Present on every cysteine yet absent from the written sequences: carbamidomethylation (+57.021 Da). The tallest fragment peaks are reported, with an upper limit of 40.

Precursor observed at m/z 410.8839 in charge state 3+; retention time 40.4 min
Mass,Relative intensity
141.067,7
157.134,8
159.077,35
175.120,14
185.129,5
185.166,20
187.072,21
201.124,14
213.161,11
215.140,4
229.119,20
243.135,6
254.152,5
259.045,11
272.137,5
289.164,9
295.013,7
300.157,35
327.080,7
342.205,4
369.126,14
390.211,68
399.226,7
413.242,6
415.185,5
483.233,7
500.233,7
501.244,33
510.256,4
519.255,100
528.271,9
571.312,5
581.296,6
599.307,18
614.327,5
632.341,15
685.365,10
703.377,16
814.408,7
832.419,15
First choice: DAIVEALETNR (0.99)
Modifications: none
Calculated monoisotopic mass: 1229.6252 Da
Intensity explained: 89%
Cleavages seen: 9 of 10
Organism: Homo sapiens
Order not fixed by the main ion series: D1-A2
Ion assignments: 157.134: int AI-CO, 159.077: a(2), 175.120: y(1), 185.129: int AI, 185.166: int IV-CO, 187.072: b(2), 201.124: int VE-CO, 213.161: int IV, 215.140: int LE-CO, 229.119: int VE, 243.135: int LE, 272.137: y(2)-NH3, 289.164: y(2), 300.157: b(3), 342.205: int IVE, 390.211: y(3), 399.226: b(4), 413.242: int AIVE, 501.244: y(4)-H2O, 510.256: b(5)-H2O, 519.255: y(4), 528.271: b(5), 571.312: a(6), 581.296: b(6)-H2O, 599.307: b(6), 614.327: y(5)-H2O, 632.341: y(5), 685.365: y(6)-H2O, 703.377: y(6), 814.408: y(7)-H2O, 832.419: y(7)

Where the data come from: Organism: Homo sapiens. The enzyme used for digestion was trypsin. Fragmentation was done with HCD.